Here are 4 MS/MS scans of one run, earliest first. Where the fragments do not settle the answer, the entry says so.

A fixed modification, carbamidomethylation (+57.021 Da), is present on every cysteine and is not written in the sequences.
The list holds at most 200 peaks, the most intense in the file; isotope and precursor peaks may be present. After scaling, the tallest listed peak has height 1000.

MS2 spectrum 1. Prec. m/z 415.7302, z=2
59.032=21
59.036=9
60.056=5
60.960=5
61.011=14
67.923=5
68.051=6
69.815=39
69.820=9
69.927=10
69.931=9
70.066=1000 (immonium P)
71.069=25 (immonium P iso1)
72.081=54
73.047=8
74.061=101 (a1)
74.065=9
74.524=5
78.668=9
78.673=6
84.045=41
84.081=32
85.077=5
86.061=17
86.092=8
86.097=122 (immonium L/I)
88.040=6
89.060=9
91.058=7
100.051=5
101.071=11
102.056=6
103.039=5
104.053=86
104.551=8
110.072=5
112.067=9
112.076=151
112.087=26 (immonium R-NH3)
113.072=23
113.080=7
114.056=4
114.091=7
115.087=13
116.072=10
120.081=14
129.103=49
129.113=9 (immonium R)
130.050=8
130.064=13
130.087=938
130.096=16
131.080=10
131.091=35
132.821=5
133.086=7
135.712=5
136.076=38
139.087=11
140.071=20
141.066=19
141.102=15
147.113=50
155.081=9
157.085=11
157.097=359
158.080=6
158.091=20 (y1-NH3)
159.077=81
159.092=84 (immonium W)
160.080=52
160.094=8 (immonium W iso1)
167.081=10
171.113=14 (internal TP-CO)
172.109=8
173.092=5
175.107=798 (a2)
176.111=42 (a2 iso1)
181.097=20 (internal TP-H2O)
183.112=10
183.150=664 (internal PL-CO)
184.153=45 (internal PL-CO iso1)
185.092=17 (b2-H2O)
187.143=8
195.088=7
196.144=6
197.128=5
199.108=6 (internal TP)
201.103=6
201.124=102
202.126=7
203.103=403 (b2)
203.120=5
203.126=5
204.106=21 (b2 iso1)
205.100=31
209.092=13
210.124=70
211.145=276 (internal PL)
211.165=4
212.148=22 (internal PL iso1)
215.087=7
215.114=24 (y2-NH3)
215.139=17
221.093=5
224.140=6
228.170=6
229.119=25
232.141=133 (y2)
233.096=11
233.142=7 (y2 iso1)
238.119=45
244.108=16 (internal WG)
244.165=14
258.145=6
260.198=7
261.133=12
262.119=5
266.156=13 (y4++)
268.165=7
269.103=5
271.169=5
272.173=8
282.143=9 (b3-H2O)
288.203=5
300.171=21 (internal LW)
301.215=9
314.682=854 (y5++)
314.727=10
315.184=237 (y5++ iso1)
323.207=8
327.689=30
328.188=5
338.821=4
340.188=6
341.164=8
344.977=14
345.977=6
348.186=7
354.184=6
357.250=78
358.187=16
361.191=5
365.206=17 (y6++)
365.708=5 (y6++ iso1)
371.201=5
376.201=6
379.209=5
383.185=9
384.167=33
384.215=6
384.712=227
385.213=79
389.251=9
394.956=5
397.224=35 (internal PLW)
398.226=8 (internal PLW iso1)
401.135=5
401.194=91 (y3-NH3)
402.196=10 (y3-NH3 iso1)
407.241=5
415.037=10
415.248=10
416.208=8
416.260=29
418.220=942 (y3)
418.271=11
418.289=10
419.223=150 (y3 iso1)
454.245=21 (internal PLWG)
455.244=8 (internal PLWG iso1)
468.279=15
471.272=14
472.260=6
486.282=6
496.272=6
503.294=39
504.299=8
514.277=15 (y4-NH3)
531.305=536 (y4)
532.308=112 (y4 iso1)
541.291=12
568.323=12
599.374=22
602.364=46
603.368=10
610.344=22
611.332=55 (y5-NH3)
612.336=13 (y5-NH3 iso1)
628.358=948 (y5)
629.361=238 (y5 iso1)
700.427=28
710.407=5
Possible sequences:
1. TTPLWGR 90%
Mods: none

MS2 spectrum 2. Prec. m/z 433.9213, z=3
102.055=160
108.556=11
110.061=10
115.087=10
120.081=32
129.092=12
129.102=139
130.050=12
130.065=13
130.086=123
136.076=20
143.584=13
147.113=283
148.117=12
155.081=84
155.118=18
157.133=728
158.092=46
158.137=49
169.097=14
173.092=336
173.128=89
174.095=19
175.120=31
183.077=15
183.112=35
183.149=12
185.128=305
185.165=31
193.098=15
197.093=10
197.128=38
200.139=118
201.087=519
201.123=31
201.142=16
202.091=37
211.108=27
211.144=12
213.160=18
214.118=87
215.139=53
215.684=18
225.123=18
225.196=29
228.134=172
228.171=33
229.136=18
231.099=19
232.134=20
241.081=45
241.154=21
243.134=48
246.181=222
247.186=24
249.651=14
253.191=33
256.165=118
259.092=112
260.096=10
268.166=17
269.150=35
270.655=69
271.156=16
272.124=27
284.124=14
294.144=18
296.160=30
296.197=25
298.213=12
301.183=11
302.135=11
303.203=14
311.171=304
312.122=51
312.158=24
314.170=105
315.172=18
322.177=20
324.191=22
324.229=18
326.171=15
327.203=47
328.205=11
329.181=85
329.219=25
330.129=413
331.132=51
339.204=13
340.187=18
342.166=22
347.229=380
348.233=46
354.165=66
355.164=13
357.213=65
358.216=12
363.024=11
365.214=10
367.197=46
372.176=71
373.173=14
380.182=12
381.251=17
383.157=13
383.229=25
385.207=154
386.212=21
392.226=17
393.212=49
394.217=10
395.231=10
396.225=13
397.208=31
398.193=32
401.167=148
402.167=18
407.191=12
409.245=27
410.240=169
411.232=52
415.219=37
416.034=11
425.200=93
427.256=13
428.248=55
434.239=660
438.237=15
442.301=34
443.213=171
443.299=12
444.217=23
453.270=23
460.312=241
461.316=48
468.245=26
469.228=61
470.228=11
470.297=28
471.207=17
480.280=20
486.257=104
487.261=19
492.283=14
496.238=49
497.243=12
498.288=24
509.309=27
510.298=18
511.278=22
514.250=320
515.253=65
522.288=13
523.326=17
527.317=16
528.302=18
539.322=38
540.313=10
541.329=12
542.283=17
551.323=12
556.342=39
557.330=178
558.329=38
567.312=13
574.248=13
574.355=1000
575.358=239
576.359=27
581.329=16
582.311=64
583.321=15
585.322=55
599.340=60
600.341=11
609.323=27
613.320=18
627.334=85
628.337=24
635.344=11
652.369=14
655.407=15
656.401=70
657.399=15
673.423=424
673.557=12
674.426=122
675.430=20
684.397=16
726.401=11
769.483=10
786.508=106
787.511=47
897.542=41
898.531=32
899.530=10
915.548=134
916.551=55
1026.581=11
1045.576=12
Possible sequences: unknown

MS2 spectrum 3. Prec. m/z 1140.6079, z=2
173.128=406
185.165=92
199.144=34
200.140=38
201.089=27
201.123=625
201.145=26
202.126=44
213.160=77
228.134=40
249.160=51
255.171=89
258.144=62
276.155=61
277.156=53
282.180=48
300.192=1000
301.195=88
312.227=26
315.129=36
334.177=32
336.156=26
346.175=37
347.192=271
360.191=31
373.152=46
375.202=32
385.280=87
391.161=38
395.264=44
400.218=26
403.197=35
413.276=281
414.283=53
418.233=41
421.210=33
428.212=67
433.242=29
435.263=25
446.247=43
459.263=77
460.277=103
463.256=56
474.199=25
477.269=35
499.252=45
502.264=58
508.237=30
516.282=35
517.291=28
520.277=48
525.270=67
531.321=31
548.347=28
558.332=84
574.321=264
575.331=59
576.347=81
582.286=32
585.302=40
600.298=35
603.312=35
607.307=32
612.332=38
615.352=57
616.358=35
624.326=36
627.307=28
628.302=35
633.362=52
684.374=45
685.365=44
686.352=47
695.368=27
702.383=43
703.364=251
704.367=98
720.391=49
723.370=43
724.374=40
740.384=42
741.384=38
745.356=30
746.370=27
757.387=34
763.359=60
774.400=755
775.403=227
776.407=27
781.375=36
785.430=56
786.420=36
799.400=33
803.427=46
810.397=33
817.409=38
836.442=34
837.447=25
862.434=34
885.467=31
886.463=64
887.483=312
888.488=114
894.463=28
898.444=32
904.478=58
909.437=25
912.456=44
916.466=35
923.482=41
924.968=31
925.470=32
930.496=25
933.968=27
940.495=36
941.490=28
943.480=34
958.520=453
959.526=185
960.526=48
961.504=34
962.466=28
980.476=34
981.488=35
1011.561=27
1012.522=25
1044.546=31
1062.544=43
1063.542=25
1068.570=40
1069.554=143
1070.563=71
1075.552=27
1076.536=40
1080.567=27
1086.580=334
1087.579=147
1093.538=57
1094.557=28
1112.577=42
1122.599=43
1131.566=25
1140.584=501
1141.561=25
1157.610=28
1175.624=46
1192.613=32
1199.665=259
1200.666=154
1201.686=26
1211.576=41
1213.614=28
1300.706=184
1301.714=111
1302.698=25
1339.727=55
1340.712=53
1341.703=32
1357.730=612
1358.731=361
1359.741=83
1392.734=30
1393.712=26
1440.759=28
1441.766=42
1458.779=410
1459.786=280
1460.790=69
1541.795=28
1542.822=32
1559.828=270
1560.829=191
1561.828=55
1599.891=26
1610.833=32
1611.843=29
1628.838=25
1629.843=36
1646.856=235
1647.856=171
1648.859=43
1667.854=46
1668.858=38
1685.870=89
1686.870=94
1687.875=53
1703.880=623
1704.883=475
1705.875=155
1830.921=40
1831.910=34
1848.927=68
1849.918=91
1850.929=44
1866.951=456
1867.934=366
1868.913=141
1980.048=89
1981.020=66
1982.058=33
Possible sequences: no reliable match
Some peaks fit a peptide that may have been co-isolated: TVVIYGSTTGTLQAIAENIAEK (2+, m/z 1140.11): b2 201.123, y2 276.155, b3 300.192, y3 347.192, b4 413.276, y4 460.277, y5 574.321, b6 633.362, y6 703.364, b7 720.391, y7 774.400, y8 887.483, y9 958.520, y10 1086.580, y11 1199.665, y12 1300.706, y13 1357.730, b14 1392.734, y14 1458.779, y15 1559.828, y16 1646.856, y17 1703.880, y18 1866.951

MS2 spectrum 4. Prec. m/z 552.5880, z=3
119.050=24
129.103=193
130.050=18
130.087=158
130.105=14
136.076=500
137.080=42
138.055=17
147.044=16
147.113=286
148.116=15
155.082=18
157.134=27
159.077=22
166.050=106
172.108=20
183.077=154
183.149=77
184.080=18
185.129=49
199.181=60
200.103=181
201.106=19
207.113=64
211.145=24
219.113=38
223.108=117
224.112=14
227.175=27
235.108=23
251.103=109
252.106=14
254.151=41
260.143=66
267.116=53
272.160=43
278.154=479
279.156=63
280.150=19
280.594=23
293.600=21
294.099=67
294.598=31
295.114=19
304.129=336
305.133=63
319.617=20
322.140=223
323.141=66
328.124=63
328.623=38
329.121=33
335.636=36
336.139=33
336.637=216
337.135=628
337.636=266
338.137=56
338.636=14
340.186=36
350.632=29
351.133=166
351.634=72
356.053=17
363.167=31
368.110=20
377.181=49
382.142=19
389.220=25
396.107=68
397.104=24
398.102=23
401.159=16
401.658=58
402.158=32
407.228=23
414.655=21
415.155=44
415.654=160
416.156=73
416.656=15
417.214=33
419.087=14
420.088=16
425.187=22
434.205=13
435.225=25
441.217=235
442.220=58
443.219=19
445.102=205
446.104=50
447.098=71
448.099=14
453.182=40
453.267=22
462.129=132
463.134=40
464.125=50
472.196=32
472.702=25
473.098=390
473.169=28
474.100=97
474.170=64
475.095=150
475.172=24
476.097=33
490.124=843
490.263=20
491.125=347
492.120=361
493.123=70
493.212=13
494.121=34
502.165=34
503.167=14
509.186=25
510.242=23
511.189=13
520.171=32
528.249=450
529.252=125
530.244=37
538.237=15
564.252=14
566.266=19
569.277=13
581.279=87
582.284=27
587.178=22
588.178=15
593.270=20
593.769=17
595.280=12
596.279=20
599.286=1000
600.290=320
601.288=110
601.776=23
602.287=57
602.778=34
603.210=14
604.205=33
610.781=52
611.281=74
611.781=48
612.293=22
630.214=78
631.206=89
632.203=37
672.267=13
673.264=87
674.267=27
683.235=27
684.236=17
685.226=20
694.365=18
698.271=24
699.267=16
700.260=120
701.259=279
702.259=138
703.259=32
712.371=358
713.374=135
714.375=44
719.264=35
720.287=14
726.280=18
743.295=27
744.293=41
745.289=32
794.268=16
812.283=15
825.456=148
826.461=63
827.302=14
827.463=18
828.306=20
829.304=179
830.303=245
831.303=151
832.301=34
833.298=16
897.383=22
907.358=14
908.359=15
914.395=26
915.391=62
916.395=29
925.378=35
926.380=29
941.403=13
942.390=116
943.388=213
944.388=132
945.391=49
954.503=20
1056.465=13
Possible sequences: no confident match

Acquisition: The biological source of the sample is Segatella baroniae B14. Recorded for this sample: strain: B14; material: cells; medium: M2-B. The protease here was trypsin. Acquisition details: instrument Q Exactive HF, fragmentation HCD.